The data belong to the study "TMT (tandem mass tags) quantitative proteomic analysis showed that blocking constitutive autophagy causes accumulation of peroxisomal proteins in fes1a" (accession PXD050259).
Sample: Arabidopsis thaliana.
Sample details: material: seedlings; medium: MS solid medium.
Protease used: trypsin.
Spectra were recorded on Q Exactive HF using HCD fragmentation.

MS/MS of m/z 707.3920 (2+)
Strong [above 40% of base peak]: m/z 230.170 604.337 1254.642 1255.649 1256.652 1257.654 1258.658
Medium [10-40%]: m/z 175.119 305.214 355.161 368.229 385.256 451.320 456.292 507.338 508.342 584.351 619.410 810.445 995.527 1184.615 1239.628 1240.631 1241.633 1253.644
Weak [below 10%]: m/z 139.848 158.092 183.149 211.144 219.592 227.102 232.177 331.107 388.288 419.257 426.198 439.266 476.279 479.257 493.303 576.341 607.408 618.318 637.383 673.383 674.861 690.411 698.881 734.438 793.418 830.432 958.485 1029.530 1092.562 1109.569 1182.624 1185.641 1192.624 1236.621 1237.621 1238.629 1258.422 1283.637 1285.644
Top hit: (+304.21)-NGQPEQAPLR
Assignment confidence: 99%
Modified residues: a TMTpro tag on the N-terminus
Theoretical neutral mass: 1412.7697 Da
Bond coverage: 7 of 9
Observed mass: 1412.769 Da
Explained peaks: 175.119 is y1; 385.256 is y3; 456.292 is y4; 584.351 is y5; 810.445 is y7; 995.527 is y9; 419.257 is b1; 476.279 is b2; 604.337 is b3; 830.432 is b5; 958.485 is b6; 1029.530 is b7; 158.092 is y1-NH3; 368.229 is y3-NH3; 439.266 is y4-NH3; 793.418 is y7-NH3; 576.341 is a3; 698.881 is p-NH3++; 355.161 is internal QPE; 426.198 is internal PEQA; 305.214 is intact tag